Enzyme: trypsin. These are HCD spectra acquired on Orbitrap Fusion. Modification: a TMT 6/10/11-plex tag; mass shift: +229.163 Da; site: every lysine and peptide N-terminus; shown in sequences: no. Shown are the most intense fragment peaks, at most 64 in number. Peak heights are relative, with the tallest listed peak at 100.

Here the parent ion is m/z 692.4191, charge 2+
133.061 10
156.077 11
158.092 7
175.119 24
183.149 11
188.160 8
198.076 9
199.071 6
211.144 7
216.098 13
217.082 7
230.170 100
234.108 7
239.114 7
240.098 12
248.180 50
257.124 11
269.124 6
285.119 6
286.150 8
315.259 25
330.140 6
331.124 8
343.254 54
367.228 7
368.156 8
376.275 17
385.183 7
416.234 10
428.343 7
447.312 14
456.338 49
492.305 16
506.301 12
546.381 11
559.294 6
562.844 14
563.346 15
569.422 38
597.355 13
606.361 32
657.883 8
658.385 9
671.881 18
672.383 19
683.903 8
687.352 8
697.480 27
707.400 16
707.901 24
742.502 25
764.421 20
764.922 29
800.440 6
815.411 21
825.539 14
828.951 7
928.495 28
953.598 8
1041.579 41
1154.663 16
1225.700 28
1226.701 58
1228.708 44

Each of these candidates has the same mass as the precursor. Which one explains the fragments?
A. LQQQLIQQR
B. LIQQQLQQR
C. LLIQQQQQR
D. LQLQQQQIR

C - LLIQQQQQR.

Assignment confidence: 0.99
Peak annotations:
  230.170 tag ion
  343.254 b1
  456.338 b2
  1041.579 y8
  569.422 b3
  928.495 y7
  697.480 b4
  315.259 a1
  175.119 y1
  815.411 y6
  825.539 b5
  683.903 prec-NH3++
  687.352 y5
  953.598 b6
  286.150 y2-NH3
  158.092 y1-NH3
  428.343 a2
  385.183 internal QQQ
  559.294 y4